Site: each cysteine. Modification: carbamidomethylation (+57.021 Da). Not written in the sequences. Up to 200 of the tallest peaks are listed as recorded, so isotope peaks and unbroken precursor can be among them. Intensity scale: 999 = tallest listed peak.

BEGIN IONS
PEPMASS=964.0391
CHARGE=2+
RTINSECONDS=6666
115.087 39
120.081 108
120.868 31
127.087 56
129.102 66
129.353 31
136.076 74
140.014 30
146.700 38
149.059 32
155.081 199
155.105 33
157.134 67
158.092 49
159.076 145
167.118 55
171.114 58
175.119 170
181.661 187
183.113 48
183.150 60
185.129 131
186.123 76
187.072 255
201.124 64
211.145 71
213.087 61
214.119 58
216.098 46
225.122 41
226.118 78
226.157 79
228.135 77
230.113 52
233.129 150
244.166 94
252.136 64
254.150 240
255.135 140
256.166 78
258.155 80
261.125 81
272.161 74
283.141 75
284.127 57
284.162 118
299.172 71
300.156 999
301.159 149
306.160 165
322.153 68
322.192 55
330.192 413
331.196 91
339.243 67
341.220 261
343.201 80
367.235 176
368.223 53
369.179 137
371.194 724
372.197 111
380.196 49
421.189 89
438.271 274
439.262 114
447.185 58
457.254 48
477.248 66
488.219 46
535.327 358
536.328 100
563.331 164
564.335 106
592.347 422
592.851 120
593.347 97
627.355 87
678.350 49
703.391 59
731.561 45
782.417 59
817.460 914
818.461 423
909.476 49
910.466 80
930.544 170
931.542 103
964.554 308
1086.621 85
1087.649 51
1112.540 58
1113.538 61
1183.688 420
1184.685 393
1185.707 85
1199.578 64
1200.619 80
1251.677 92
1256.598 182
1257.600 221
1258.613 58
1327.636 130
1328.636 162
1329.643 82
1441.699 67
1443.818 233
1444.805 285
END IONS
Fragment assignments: 127.087 = int. PG-CO, 129.102 = y1-H2O, 136.076 = Imm-Y, 155.081 = int. PG, 157.134 = int. AL-CO, 159.076 = a2, 183.150 = int. LP-CO, 185.129 = int. AL, 187.072 = b2, 211.145 = int. LP, 226.118 = int. PQ, 226.157 = y2-H2O, 233.129 = int. PY-CO, 244.166 = y2, 252.136 = int. GPP, 254.150 = int. PGV, 256.166 = int. ALA, 261.125 = int. PY, 272.161 = a3, 283.141 = int. PQG, 300.156 = b3, 301.159 = b3 iso1, 341.220 = y3, 343.201 = a4, 367.235 = int. PGVL, 371.194 = b4, 372.197 = b4 iso1, 380.196 = int. PQGP, 438.271 = y4, 477.248 = int. PQGPP, 535.327 = y5, 536.328 = y5 iso1, 592.347 = y6, 593.347 = y6 iso1, 627.355 = int. PYPGVL, 817.460 = y8, 818.461 = y8 iso1, 930.544 = y9, 931.542 = y9 iso1, 1183.688 = y12, 1184.685 = y12 iso1
Ranked matches:
1. DALALPYPGVLPQGPPPPK (99%)
Modifications: none | Monoisotopic mass: 1926.0615 Da | Explained intensity: 57%

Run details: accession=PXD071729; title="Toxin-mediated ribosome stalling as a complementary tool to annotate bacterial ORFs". The material is from Mycobacterium tuberculosis H37Rv. The sample was digested using trypsin. Spectra were acquired on Orbitrap Eclipse.